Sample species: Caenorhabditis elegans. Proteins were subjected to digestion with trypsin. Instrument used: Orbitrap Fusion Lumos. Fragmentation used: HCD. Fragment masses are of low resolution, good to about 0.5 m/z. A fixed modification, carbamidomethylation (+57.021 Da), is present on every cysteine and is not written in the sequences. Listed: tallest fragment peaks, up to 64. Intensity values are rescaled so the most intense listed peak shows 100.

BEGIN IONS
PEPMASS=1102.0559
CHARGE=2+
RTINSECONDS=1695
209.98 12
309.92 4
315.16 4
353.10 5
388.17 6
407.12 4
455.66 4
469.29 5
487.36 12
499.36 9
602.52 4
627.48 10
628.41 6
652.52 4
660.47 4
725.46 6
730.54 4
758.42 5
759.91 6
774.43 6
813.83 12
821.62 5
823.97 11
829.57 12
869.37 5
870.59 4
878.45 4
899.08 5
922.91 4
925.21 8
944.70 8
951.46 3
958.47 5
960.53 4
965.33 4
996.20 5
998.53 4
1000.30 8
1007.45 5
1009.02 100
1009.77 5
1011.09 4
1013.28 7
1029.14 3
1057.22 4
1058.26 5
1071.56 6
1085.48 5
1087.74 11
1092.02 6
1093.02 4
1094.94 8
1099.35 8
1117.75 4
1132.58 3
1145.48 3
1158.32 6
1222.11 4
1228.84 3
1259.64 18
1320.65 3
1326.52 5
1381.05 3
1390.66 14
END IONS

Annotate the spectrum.
487.36 (y4), 602.52 (y5), 730.54 (y6), 829.57 (y7), 958.47 (y8), 1087.74 (y9), 1259.64 (y11), 1390.66 (y12), 759.91 (y13²⁺), 823.97 (y14²⁺), 960.53 (y16²⁺), 1009.02 (y17²⁺), 813.83 (b7), 944.70 (b8), 469.29 (y4-H2O), 1000.30 (y17-H2O²⁺), 353.10 (b4-H2O)

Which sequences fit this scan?
* SVPSWQKMTAEEVQDQIVK (prob. 99%)

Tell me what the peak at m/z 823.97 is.
The m/z 823.97 peak is y14²⁺, meaning the last 14 residues (QKMTAEEVQDQIVK), charge 2+.

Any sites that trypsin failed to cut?
Total missed: 1 (after K7).

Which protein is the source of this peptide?
Small ribosomal subunit protein uS15 (rps-13, P51404), residues 21 to 39.

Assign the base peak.
Assignment for m/z 1009.02: y17²⁺, i.e. the last 17 residues (PSWQKMTAEEVQDQIVK), charge 2+.